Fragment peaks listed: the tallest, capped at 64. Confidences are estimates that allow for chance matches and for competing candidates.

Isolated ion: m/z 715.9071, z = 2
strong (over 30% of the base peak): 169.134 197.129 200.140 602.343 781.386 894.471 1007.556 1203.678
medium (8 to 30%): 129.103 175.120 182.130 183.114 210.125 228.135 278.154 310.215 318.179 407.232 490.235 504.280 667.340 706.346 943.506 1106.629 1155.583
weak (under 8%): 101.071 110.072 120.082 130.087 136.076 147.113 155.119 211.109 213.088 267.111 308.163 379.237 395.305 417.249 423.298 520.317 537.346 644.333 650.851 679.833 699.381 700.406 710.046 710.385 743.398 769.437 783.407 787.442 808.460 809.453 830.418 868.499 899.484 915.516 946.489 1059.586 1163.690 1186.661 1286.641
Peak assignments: 1203.678 y11, 200.140 a2, 1007.556 y9, 781.386 y7, 894.471 y8, 602.343 y11^2, 169.134 internal VP-CO, 197.129 internal VP, 228.135 b2, 129.103 y1-H2O, 210.125 b2-H2O, 310.215 internal PVL, 504.280 y5, 667.340 y6, 1106.629 y10, 318.179 y3, 407.232 b4-NH3, 147.113 y1, 520.317 b5-NH3, 136.076 Y immonium, 423.298 internal PVLI, 700.406 internal PVLINY, 308.163 b3-NH3, 417.249 y4, 537.346 b5, 1186.661 y11-NH3, 211.109 b2-NH3, 130.087 y1-NH3, 101.071 a1
Best hit: QVPVLINYSVGNK [0.99]
Monoisotopic mass: 1429.7929 Da
Cleavages seen: 10 of 12
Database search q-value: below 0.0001
Protein: DNA methylase (GFC01_08440, A0A6N7IS57)
Observed mass: 1429.800 Da
Order not shown by the fragments: Q1-V2, G11-N12
Probable second peptide in the scan: ERNPVFSLPDMK (2+, m/z 716.87): 278.154 y2, 490.235 y4, 830.418 b7, 943.506 b8, 1155.583 b10

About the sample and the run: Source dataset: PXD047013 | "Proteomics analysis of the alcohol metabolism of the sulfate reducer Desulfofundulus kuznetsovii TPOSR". Source organism: Desulfofundulus sp. TPOSR. Recorded for this sample: strain: TPOSR (DSM 110707); genome: GCF_011393055.1; material: cells; treatment: lactate (20 mM) as electron donor; time: mid-exponential phase. The sample was digested using trypsin. Fragmentation: HCD; instrument: Orbitrap Exploris 480.